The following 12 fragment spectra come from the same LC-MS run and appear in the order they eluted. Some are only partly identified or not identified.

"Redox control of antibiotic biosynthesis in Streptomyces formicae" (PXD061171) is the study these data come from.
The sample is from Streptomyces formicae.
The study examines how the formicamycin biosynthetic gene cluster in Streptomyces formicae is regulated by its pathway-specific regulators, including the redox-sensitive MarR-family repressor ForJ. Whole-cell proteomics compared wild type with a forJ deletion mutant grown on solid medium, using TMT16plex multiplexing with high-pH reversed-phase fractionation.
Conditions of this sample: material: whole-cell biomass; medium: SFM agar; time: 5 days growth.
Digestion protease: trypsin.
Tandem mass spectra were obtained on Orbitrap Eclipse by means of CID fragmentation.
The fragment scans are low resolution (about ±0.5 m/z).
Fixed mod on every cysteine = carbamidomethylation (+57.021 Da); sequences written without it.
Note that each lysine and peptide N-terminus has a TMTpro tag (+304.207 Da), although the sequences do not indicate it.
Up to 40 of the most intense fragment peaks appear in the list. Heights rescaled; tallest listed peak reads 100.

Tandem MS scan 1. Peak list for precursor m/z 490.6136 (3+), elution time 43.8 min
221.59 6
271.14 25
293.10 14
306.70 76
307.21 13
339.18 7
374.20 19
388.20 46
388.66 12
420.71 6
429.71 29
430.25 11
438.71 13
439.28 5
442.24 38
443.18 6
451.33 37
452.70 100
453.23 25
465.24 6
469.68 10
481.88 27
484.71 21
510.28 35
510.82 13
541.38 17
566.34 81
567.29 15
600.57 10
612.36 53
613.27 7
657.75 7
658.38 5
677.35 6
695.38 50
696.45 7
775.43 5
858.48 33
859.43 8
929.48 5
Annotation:
451.33 y1 +K
566.34 y2 +D
695.38 y3 +E
858.48 y4 +Y
429.71 y4^2+
929.48 y5 +A
465.24 y5^2+
442.24 b1 +H
221.59 b1^2+
541.38 b2 +V
271.14 b2^2+
612.36 b3 +A
306.70 b3^2+
775.43 b4 +Y
388.20 b4^2+
452.70 b5^2+ +E
510.28 b6^2+ +D
677.35 y3-H2O
420.71 y4-H2O^2+
484.71 p-H2O^3+
443.18 b1 M+1
567.29 y2 M+1
613.27 b3 M+1
696.45 y3 M+1
859.43 y4 M+1
Peptide matches:
1) HVAYEDK, probability 99%
PTMs: only the fixed ones | Theoretical neutral mass: 1468.8171 Da | Intensity explained: 79% | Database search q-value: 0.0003 | From protein: Protein TolB (KY5_5698, A0A291QGS9)

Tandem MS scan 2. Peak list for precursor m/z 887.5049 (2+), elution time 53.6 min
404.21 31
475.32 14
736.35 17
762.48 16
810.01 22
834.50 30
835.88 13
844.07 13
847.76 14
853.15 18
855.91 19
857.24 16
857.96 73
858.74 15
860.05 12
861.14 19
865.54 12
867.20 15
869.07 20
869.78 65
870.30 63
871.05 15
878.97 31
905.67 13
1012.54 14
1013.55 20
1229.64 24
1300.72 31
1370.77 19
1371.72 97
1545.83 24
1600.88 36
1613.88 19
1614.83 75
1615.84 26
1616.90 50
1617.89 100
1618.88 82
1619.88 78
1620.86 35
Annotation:
736.35 y3 +KER
1012.54 y5 +EF
1370.77 y9
404.21 b1 +V
475.32 b2 +A
762.48 b5 +ASE
865.54 y4-H2O
878.97 p-H2O^2+
Peptide matches:
1) VAASEEFKER, probability 90%
PTMs: only the fixed ones | Theoretical neutral mass: 1772.9918 Da | Intensity explained: 12% | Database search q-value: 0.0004 | From protein: Serine hydroxymethyltransferase (glyA, A0A291QG22)

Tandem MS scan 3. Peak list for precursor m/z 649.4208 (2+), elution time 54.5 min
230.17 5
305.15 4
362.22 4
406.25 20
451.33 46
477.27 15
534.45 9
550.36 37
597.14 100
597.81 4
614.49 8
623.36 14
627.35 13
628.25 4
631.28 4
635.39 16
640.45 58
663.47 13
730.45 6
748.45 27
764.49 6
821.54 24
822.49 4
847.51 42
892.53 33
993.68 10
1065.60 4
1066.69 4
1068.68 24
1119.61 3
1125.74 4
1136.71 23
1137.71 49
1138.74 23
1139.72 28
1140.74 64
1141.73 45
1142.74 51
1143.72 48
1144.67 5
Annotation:
451.33 y1 +K
550.36 y2 +V
663.47 y3 +I
764.49 y4 +T
821.54 y5 +G
892.53 y6 +A
406.25 b1 +T
477.27 b2 +A
534.45 b3 +G
635.39 b4 +T
748.45 b5 +I
847.51 b6 +V
730.45 b5-H2O
640.45 p-H2O^2+
822.49 y5 M+1
Peptide matches:
1) TAGTIVK, probability 99%
PTMs: only the fixed ones | Theoretical neutral mass: 1296.8262 Da | Intensity explained: 40% | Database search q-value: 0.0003 | From protein: Electron transfer flavoprotein subunit beta (KY5_0897c, A0A291Q352)

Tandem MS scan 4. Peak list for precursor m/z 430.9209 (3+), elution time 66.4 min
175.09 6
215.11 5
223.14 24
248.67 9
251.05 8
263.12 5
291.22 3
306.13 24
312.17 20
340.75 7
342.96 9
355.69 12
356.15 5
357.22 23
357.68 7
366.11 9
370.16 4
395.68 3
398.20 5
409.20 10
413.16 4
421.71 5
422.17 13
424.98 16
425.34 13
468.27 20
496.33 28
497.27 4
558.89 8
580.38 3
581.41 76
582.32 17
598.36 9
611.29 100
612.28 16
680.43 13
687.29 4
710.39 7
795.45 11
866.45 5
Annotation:
175.09 y1 +R
312.17 y2 +H
425.34 y3 +L
496.33 y4 +A
248.67 y4^2+
611.29 y5 +D
306.13 y5^2+
710.39 y6 +V
355.69 y6^2+
468.27 b1 +Y
581.41 b2 +L
680.43 b3 +V
795.45 b4 +D
398.20 b4^2+
866.45 b5 +A
558.89 b7^2+ +LH
497.27 y4 M+1
582.32 b2 M+1
612.28 y5 M+1
Peptide matches:
1) YLVDALHR, probability 99%
PTMs: only the fixed ones | Theoretical neutral mass: 1289.7417 Da | Intensity explained: 69% | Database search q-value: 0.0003 | From protein: 1,4-alpha-glucan branching enzyme GlgB (glgB, A0A291QGH9)

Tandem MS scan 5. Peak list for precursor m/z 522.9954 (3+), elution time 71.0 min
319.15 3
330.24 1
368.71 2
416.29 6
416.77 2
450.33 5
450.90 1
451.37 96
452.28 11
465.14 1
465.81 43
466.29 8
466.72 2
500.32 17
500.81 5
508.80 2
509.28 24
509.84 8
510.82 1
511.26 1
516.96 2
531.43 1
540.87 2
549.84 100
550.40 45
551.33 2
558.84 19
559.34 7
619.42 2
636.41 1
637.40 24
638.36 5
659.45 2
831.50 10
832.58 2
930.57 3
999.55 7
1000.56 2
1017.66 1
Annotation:
451.37 y1 +K
550.40 y2 +V
637.40 y3 +S
319.15 y3^2+
368.71 y4^2+ +V
531.43 b2 +IL
659.45 b3 +Q
831.50 b5 +GD
416.29 b5^2+
930.57 b6 +V
465.81 b6^2+
509.28 b7^2+ +S
558.84 b8^2+ +V
619.42 y3-H2O
999.55 b7-H2O
500.32 b7-H2O^2+
549.84 b8-H2O^2+
516.96 p-H2O^3+
452.28 y1 M+1
551.33 y2 M+1
638.36 y3 M+1
832.58 b5 M+1
Peptide matches:
1) ILQGDVSVK, probability 99%
PTMs: only the fixed ones | Theoretical neutral mass: 1565.9638 Da | Intensity explained: 90% | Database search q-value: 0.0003 | From protein: Maltose/maltodextrin ABC transporter, substrate binding periplasmic protein MalE (KY5_2223, A0A291Q685)

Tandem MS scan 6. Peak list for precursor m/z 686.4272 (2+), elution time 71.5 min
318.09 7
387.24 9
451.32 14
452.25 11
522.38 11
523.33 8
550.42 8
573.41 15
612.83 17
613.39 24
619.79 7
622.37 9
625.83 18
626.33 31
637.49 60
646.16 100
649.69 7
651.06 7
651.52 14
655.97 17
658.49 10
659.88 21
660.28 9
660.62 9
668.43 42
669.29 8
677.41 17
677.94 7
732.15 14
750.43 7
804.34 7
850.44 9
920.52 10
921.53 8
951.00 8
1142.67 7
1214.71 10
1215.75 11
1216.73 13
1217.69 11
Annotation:
451.32 y1 +K
522.38 y2 +A
750.43 y4 +EV
920.52 y6 +AV
452.25 b1 +F
523.33 b2 +A
622.37 b3 +V
850.44 b5 +EV
921.53 b6 +A
677.41 p-H2O^2+
Peptide matches:
1) FAVEVAK, probability 90%
PTMs: only the fixed ones | Theoretical neutral mass: 1370.8419 Da | Intensity explained: 16% | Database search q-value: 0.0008 | From protein: 2,4-dienoyl-CoA reductase [NADPH] (KY5_1781c, A0A291Q514)

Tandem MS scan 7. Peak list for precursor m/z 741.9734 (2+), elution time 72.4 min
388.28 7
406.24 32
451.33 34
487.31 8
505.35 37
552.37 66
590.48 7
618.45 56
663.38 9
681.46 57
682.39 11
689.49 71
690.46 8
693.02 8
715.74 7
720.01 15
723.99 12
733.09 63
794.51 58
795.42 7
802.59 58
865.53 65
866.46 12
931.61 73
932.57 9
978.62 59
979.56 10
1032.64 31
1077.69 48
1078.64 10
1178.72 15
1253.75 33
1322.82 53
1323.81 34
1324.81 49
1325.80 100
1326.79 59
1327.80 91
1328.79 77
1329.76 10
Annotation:
451.33 y1 +K
552.37 y2 +T
681.46 y3 +E
794.51 y4 +L
865.53 y5 +A
978.62 y6 +L
1077.69 y7 +V
406.24 b1 +T
505.35 b2 +V
618.45 b3 +L
689.49 b4 +A
802.59 b5 +L
931.61 b6 +E
1032.64 b7 +T
663.38 y3-H2O
487.31 b2-H2O
590.48 a3
733.09 p-H2O^2+
682.39 y3 M+1
690.46 b4 M+1
795.42 y4 M+1
866.46 y5 M+1
932.57 b6 M+1
979.56 y6 M+1
1078.64 y7 M+1
Peptide matches:
1) TVLALETK, probability 99%
PTMs: only the fixed ones | Theoretical neutral mass: 1481.9314 Da | Intensity explained: 61% | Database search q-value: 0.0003 | From protein: Peptidase, M13 family (PepO) (KY5_7856, A0A291QN07)

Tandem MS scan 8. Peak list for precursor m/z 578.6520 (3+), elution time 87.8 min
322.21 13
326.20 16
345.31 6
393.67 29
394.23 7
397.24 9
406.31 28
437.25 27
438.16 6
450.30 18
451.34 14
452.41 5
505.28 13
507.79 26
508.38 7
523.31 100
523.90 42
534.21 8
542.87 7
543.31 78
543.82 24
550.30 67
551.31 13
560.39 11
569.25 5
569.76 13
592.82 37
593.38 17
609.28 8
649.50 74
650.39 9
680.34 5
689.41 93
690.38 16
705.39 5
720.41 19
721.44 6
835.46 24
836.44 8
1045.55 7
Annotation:
322.21 y2 +FR
437.25 y3 +D
550.30 y4 +I
720.41 y6 +AV
835.46 y7 +D
1045.55 y9 +PL
523.31 y9^2+
406.31 b1 +T
560.39 b3 +PG
689.41 b4 +E
345.31 b4^2+
450.30 b6^2+ +PL
507.79 b7^2+ +D
543.31 b8^2+ +A
592.82 b9^2+ +V
649.50 b10^2+ or y5
438.16 y3 M+1
551.31 y4 M+1
690.38 b4 M+1
721.44 y6 M+1
836.44 y7 M+1
Peptide matches:
1) TPGEPLDAVIDFR, probability 99%
PTMs: only the fixed ones | Theoretical neutral mass: 1732.9320 Da | Intensity explained: 74% | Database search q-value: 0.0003 | From protein: SRPBCC domain-containing protein (KY5_1826c, A0A291Q5Y5)

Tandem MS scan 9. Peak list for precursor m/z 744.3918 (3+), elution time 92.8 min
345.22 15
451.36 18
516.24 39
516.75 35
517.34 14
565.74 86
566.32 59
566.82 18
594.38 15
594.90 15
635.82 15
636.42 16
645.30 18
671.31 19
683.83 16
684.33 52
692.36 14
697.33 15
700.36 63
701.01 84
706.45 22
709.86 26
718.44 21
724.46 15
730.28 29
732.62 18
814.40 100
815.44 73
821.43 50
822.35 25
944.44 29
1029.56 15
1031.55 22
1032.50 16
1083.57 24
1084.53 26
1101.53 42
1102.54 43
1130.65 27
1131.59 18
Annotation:
345.22 y3 +AVR
814.40 y7
1101.53 y10 +GTE
821.43 b4
1031.55 b6 +PL
516.24 b6^2+
1130.65 b7 +V
594.38 b8^2+ +G
645.30 b9^2+ +T
709.86 b10^2+ +E
944.44 b14^2+
1083.57 y10-H2O
1084.53 y10-NH3
635.82 b9-H2O^2+
700.36 b10-H2O^2+ or y6-NH3
822.35 b4 M+1
1032.50 b6 M+1
1131.59 b7 M+1
Peptide matches:
1) WIGCPLVGTEPEGWAVR, probability 90%
PTMs: only the fixed ones | Theoretical neutral mass: 2230.1529 Da | Intensity explained: 45% | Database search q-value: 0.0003 | From protein: NACHT domain-containing protein (KY5_6371, A0A291QI41)

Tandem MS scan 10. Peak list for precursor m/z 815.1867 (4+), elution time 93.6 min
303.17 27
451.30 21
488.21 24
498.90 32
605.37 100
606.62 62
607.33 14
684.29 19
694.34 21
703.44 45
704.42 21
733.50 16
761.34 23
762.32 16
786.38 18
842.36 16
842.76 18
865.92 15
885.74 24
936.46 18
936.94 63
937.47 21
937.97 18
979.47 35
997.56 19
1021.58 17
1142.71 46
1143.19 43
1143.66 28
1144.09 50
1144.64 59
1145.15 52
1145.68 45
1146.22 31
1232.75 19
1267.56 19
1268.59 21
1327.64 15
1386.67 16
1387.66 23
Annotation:
451.30 y1 +K
605.37 y3 +PG
303.17 y3^2+
936.94 y15^2+
703.44 b3 +VLW
1386.67 b10
1327.64 b22^2+
704.42 b3 M+1
Peptide matches:
1) VLWPVEDGGEPQDLGQVVTEAEPGK, probability 60%

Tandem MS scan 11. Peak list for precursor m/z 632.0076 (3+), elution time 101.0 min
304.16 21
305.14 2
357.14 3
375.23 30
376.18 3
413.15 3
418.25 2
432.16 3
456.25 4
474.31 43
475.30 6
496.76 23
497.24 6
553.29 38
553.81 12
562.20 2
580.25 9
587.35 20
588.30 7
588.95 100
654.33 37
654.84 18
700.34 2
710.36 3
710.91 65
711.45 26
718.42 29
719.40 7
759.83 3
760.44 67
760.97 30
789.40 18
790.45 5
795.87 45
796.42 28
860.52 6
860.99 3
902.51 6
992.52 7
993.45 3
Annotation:
304.16 y2 +ER
375.23 y3 +A
474.31 y4 +V
587.35 y5 +L
718.42 y6 +M
789.40 y7 +A
902.51 y8 +I
580.25 b3 +STS
992.52 b6 +PWE
496.76 b6^2+
553.29 b7^2+ +I
588.95 b8^2+ +A
654.33 b9^2+ +M
710.91 b10^2+ +L
760.44 b11^2+ +V
795.87 b12^2+ +A
860.52 b13^2+ +E
357.14 y3-H2O
456.25 y4-H2O
700.34 y6-H2O
376.18 y3 M+1
588.30 y5 M+1
719.40 y6 M+1
790.45 y7 M+1
993.45 b6 M+1
Peptide matches:
1) STSPWEIAMLVAER, probability 99%
PTMs: only the fixed ones | Theoretical neutral mass: 1892.9991 Da | Intensity explained: 80% | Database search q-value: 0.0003 | From protein: Monooxygenase (KY5_6676, A0A291QJQ1)

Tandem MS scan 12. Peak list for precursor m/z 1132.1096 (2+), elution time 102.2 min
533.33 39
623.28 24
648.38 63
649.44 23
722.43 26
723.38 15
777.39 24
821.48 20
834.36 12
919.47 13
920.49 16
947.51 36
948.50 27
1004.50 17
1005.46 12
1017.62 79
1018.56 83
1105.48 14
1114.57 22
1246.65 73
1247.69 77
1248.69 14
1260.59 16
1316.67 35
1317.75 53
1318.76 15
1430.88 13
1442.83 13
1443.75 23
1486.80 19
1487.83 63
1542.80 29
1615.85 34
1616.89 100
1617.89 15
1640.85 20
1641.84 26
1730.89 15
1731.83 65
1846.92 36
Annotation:
623.28 y5
722.43 y6 +V
821.48 y7 +V
920.49 y8 +V
1017.62 y9 +P
1316.67 y12 +GEL
1486.80 y14 +GL
1615.85 y15 +E
1730.89 y16 +D
533.33 b2 +LD
648.38 b3 +D
777.39 b4 +E
834.36 b5 +G
947.51 b6 +L
1004.50 b7 +G
1246.65 b9 +EL
1442.83 b11 +PV
1640.85 b13 +VV
919.47 a6
1105.48 a8
649.44 b3 M+1
723.38 y6 M+1
948.50 b6 M+1
1005.46 b7 M+1
Peptide matches:
1) LDDEGLGELPVVVGYLDR, probability 99%
PTMs: only the fixed ones | Theoretical neutral mass: 2262.2068 Da | Intensity explained: 51% | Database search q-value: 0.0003 | From protein: Glutamine-dependent NAD(+) synthetase (nadE, A0A291Q706)